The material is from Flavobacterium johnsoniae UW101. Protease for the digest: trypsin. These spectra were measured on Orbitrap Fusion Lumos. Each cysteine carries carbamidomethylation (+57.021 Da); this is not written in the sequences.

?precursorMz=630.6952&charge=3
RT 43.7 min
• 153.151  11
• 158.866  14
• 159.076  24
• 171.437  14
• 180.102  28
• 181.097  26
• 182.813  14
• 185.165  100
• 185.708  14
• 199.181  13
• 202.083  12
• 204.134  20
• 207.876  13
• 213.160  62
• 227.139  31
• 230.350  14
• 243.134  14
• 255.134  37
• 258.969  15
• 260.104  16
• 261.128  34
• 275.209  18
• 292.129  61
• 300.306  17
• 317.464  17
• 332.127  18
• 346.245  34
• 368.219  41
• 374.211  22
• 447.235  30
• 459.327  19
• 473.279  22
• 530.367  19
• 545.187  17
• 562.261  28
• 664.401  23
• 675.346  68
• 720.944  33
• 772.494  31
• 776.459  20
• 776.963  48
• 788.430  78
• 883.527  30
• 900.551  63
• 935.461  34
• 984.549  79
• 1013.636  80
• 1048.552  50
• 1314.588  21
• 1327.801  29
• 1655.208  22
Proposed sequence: GTYQLSNLLQELALAKK
Certainty: 99%
Mods: none | Molecular formula: C85H144N22O26 | Error: +0.8 ppm | Matched intensity: 26% | From protein: Candidate alpha,alpha-trehalase Glycoside hydrolase family 37 (Fjoh_1262, A5FKH1) | Organism: Flavobacterium johnsoniae | Observed mass: 1889.064 Da | Stretches of unproven order: G1-T2, Y3-Q4, S6-L8, E11-L12
Assigned peaks: y2 275.209, y3 346.245, y4 459.327, y5 530.367, y7 772.494, y8 900.551, y9 1013.636, y12 1327.801, y12++ 664.401, y13++ 720.944, b2 159.076, y8-NH3 883.527, y14-NH3++ 776.459